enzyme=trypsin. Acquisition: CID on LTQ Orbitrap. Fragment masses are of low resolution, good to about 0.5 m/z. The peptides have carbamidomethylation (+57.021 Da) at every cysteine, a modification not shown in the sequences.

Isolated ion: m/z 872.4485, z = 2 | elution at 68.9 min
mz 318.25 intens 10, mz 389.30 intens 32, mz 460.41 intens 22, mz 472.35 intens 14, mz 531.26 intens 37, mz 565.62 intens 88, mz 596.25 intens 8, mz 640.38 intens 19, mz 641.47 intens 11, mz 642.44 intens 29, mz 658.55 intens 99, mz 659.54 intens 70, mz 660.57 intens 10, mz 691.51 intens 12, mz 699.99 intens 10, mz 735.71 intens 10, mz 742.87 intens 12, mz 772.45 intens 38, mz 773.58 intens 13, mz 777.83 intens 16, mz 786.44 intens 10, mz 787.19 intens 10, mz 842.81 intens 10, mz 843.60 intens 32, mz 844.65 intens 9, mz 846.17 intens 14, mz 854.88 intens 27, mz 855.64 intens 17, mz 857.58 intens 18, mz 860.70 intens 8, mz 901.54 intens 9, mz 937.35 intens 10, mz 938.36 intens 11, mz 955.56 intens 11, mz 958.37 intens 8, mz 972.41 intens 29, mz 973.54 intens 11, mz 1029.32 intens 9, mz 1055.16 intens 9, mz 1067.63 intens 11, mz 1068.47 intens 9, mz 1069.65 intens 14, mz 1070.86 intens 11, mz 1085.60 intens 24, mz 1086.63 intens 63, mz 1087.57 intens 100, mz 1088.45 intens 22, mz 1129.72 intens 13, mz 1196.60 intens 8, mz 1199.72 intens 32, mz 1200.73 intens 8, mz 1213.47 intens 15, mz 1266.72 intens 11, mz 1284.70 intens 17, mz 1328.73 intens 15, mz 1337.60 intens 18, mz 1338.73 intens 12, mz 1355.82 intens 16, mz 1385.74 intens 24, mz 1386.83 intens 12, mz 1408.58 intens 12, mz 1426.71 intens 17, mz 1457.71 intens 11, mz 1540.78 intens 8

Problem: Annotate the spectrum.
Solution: y3 +NGK (318.25), y4 +A (389.30), y5 +A (460.41), y6 +A (531.26), y9 +AIQ (843.60), y11 +NE (1086.63), y12 +I (1199.72), y13 +E (1328.73), y14 +G (1385.74), y15^2+ +V (742.87), y16^2+ +S (786.44), b7 (658.55), b9 +NE (901.54), b11 +AI (1085.60), b12 +Q (1213.47), b13 +A (1284.70), b14 +A (1355.82), b15 +A (1426.71), b16 +N (1540.78), y7-NH3 (642.44), y11-NH3 (1069.65), b7-H2O (640.38), b11-H2O (1067.63), b12-NH3 (1196.60), b13-H2O (1266.72), b14-H2O (1337.60), y8 or b8 (772.45), b10-NH3 or y10-NH3 (955.56), b10 or y10 (972.41), y9 isotope (844.65), b11-H2O isotope (1068.47), y12 isotope (1200.73), y14 isotope (1386.83)

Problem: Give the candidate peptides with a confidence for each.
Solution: ATSVGEINEAIQAAANGK (99%)

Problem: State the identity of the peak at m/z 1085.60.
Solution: Peak at m/z 1085.60, assigned b11: the first 11 residues (ATSVGEINEAI), charge 1+.

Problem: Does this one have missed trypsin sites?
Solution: No, none.

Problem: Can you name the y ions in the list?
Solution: y3, y4, y5, y6, y9, y11, y12, y13, y14, y15 and y16.